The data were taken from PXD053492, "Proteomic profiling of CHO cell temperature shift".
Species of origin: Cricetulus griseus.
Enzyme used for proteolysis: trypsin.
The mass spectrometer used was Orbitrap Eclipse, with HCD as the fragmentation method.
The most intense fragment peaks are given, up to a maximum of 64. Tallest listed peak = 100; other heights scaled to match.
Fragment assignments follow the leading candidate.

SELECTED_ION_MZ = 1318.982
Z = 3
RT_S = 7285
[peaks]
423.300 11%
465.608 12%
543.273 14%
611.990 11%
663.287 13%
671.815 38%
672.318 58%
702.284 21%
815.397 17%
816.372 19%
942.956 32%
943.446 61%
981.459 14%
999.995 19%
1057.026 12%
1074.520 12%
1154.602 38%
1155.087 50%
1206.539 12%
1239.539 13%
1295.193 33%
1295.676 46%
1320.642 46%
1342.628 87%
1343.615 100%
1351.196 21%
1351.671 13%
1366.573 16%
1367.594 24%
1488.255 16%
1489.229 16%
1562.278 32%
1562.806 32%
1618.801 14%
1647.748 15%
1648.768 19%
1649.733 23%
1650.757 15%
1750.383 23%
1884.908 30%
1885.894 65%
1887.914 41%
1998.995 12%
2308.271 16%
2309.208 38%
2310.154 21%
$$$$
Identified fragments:
1343.62 → y11
672.32 → y11^2
1885.89 → y17
943.45 → y17^2
1999.00 → y18
1000.00 → y18^2
1154.60 → y21^2
1295.19 → y24^2
1488.26 → y27^2
1366.57 → b12
1647.75 → b15
702.28 → b7-H2O
816.37 → b8-NH3
423.30 → int(LPVL)
Potential peptides:
* SGSVQTC[Carbamidomethyl]IFEEQPALPVLLPTSSGLPPGWEEKQ[Deamidated]DEK (tentative)